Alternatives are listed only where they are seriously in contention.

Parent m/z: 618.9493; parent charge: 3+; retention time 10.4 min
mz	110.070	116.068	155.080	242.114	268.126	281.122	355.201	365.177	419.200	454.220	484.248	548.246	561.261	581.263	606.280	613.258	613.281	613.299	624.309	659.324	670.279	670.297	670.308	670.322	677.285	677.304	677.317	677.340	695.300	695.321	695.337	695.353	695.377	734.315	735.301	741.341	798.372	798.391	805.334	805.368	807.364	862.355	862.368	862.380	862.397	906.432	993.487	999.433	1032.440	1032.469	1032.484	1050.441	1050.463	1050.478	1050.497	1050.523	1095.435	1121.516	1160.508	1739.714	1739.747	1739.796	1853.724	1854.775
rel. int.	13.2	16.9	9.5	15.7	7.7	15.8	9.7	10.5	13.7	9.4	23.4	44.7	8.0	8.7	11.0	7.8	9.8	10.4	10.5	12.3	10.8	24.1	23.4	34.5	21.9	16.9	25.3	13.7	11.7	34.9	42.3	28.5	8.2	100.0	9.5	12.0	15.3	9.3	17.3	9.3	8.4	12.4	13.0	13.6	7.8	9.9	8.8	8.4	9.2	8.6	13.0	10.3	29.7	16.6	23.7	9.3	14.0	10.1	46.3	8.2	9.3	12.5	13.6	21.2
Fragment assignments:
- y(1) +P, 116.068
- y(3) +RM[Oxidation], 419.200
- y(4) +E, 548.246
- y(5) +E, 677.285
- y(6) +G, 734.315
- y(7) +A, 805.334
- y(8) +G, 862.368
- y(12), 1160.508
- y(17)(2+), 807.364
- b(2) +GP, 155.080
- b(3) +S, 242.114
- b(7), 624.309
- b(8) +A, 695.337
- b(11) +PGG, 906.432
- b(12) +S, 993.487
- b(13) +G, 1050.478
- b(14) +A, 1121.516
- b(19), 1739.747
- y(3)-64, 355.201
- y(4)-64, 484.248
- y(5)-64, 613.299
- y(6)-64, 670.308
- y(7)-64, 741.341
- y(11)-64, 999.433
- y(17)-18(2+), 798.372
- b(7)-18, 606.280
- b(8)-18, 677.317
- b(13)-18, 1032.469
- parent-17(3+), 613.281
- internal-PPSTA, 454.220
Candidate: GPSPPSTAPGGSGAGEERM[Oxidation]P (99%)
Calculated monoisotopic mass: 1853.8214 Da; Backbone bonds with an ion: 12 of 19; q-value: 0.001; Protein match: Interleukin-2 receptor subunit beta (IL2RB, P14784)

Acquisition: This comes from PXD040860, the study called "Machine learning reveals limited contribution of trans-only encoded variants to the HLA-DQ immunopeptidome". Derived from Homo sapiens. The samples were not digested with a protease. For these measurements the instrument was TripleTOF 5600.